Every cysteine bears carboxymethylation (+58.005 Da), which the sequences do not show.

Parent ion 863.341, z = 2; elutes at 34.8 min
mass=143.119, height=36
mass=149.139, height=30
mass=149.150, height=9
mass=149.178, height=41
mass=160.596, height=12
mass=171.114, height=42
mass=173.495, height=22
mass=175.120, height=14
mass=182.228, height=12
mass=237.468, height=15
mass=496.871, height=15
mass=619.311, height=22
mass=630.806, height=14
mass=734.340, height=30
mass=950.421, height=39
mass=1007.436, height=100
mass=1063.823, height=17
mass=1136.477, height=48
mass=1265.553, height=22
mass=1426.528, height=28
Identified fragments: 143.119 = a_2, 171.114 = b_2, 175.120 = y_1, 619.311 = y_5, 734.340 = y_6, 950.421 = y_8, 1007.436 = y_9, 1136.477 = y_10, 1426.528 = y_12
Best match: AVECEEGSEDDESLR - very high, 99%
Mods: only the fixed ones
Chemical formula: C66H104N18O34S
Theoretical neutral mass: 1724.6683 Da
Backbone bonds with an ion: 8 of 14
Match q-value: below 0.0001
Neutral mass: 1724.667 Da
Order taken from the database: A1-V2, C4-E5, S8-E9, D11-L14

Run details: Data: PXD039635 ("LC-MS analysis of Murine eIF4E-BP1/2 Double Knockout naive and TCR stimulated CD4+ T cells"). The origin of the sample is Mus musculus. The sample: material: CD4+ T cells. enzyme=trypsin. What were the spectra measured on? Orbitrap Fusion.